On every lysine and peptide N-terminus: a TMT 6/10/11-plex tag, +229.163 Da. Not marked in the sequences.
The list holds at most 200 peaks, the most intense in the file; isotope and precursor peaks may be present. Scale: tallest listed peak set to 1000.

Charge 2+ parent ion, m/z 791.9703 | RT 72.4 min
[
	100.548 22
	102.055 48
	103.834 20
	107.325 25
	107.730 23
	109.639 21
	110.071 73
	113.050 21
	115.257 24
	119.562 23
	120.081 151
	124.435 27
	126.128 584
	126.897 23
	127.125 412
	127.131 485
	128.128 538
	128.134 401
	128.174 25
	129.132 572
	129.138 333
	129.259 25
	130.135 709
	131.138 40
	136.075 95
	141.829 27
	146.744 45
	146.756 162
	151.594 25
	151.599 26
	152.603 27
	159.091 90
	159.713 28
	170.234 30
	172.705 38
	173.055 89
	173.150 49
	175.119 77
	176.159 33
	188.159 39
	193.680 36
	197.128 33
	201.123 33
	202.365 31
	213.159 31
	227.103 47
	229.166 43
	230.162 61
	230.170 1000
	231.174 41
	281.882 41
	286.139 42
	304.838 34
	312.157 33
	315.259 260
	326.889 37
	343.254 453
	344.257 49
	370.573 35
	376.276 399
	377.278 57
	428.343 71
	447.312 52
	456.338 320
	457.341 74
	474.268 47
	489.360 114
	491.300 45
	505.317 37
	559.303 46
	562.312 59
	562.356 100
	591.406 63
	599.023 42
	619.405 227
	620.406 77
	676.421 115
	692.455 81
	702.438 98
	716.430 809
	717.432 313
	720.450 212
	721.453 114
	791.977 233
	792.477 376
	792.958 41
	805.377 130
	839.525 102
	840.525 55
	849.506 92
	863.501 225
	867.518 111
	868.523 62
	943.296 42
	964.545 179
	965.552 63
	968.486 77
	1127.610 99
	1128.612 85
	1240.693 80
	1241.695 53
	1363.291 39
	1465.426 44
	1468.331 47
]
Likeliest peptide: LLYTFPGWK [99%]
Elemental formula: C74[13C]8H121N13[15N]2O16
Error: -4.1 ppm
Share of listed intensity explained: 79%
Cleavages seen: 7 of 8
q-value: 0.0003
Protein: WD repeat-containing protein 36 (WDR36, Q8NI36)
Protein positions: 183-191
Assignments:
intact tag: 230.170
y4: 716.430
reporter: 130.135
reporter: 126.128
reporter: 129.132
reporter: 128.128
reporter: 127.131
b1: 343.254
reporter: 127.125
reporter: 128.134
y1: 376.276
precursor^2+ M+1: 792.477
reporter: 129.138
b2: 456.338
y4 M+1: 717.432
a1: 315.259
precursor^2+: 791.977
b3: 619.405
y5: 863.501
b4: 720.450
Imm-F: 120.081
b4 M+1: 721.453
b5: 867.518
a5: 839.525
y2: 562.356
y7: 1127.610
b4-H2O: 702.438
Imm-Y: 136.075
b5-H2O: 849.506
Imm-W: 159.091
y7 M+1: 1128.612
a4: 692.455
y8: 1240.693
b3 M+1: 620.406
b2 M+1: 457.341
a2: 428.343
a3: 591.406
b5 M+1: 868.523
y1 M+1: 377.278
a5 M+1: 840.525
y8 M+1: 1241.695
b1 M+1: 344.257
y6-NH3^2+: 474.268
intact tag M+1: 231.174
reporter: 131.138

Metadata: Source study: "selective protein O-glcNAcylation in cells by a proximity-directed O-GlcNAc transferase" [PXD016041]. The sample derives from Homo sapiens. The digest was prepared with trypsin. The peptide ions were fragmented by HCD; the mass spectrometer was LTQ Orbitrap.